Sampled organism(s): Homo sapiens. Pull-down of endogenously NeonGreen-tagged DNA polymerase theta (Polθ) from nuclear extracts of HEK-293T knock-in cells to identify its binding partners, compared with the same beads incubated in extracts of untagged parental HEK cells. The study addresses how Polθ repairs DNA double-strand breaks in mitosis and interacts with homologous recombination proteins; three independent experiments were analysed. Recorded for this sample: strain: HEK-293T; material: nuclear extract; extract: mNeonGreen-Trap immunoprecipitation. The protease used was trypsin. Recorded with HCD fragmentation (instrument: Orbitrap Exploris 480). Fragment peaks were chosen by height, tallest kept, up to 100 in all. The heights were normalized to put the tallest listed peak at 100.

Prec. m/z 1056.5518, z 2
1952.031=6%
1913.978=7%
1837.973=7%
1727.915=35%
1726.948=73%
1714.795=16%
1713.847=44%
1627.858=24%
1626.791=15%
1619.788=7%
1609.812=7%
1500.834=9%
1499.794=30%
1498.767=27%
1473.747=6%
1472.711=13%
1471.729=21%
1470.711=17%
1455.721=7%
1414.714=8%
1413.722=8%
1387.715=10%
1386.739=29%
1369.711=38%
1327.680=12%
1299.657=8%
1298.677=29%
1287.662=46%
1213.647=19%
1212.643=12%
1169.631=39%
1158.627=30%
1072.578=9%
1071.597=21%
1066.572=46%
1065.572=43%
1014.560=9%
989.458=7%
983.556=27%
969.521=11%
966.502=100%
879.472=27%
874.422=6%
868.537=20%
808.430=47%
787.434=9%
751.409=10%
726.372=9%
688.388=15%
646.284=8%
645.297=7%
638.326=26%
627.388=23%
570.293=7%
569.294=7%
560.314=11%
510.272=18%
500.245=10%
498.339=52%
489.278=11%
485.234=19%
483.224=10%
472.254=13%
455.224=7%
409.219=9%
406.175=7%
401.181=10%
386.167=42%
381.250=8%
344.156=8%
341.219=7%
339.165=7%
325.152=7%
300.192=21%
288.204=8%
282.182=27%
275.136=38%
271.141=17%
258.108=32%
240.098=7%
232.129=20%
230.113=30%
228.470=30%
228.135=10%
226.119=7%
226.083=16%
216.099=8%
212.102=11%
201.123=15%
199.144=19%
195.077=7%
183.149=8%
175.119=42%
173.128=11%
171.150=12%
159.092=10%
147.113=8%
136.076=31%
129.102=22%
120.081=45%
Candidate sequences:
#1 VVTVSQEAEWDQIEPLLR: almost certain, 99%
Modified residues: none; Calculated mass: 2111.0899 Da; Mass error: -0.4 ppm; Share of listed intensity explained: 24%; Backbone bonds with an ion: 13 of 17; Source protein: Exonuclease 3'-5' domain-containing protein 2 (EXD2, Q9NVH0); Species: Homo sapiens; Observed mass: 2111.089 Da; Residues whose order the peaks leave open: S5-Q6, Q12-I13, P15-L16
Ions assigned:
159.092: immonium W
171.150: a2
175.119: y1
199.144: b2
282.182: b3-H2O
288.204: y2
300.192: b3
381.250: b4-H2O
498.339: y4
627.388: y5
726.372: b7-NH3
868.537: y7
983.556: y8
1169.631: y9
1298.677: y10
1369.711: y11
1498.767: y12
1713.847: y14
1913.978: y16